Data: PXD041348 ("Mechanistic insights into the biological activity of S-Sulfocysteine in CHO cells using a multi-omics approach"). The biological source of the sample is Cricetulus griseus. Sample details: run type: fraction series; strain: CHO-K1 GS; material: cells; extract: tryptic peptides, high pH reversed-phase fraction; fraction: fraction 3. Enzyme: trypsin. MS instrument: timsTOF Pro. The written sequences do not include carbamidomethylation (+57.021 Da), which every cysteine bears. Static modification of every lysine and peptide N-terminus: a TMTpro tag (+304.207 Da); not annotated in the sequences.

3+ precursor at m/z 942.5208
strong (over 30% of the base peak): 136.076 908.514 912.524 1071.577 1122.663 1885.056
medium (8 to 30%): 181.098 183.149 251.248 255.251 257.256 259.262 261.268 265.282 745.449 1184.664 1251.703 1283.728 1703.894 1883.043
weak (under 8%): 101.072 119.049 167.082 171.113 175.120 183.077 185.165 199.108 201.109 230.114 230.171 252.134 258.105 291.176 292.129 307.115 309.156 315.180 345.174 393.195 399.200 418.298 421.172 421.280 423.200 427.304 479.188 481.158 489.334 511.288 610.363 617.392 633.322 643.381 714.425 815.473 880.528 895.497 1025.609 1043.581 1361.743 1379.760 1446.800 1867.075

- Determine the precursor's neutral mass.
  With 1.00728 as the proton mass, (m/z − 1.00728) × 3 = 2824.541 Da.

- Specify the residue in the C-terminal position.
  Arginine, written R.

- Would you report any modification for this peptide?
  Negative.

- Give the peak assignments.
  y1 +R (175.120), y5 (643.381), y6 +A (714.425), y7 +T (815.473), y8 +P (912.524), y9 +I (1025.609), y10 +P (1122.663), y11 +E (1251.703), y12 +Q (1379.760), b1 +L (418.298), b2 +A (489.334), b3 +Q (617.392), b4 +Q (745.449), b5 +Y (908.514), b6 +Y (1071.577), b7 +L (1184.664), b8 +V (1283.728), b9 +Y (1446.800), b11 +QE (1703.894), y8-NH3 (895.497), y12-H2O (1361.743), a6 (1043.581), int(PT-CO) (171.113), int(PT-H2O) (181.098), int(PT) (199.108), int(QY) (292.129), int(YQE) (421.172), int(PTAQL) (511.288), imm. Q (101.072), imm. Y (136.076)

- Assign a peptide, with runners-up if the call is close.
    LAQQYYLVYQEPIPTAQLVQR (prob. 99%)

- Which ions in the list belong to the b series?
  b1, b2, b3, b4, b5, b6, b7, b8, b9 and b11.

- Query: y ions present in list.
  y1, y5, y6, y7, y8, y9, y10, y11 and y12.

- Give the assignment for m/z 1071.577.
  The ion observed at m/z 1071.577 is b6. It represents the first 6 residues (LAQQYY), charge 1+.

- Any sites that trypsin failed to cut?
  The peptide contains none.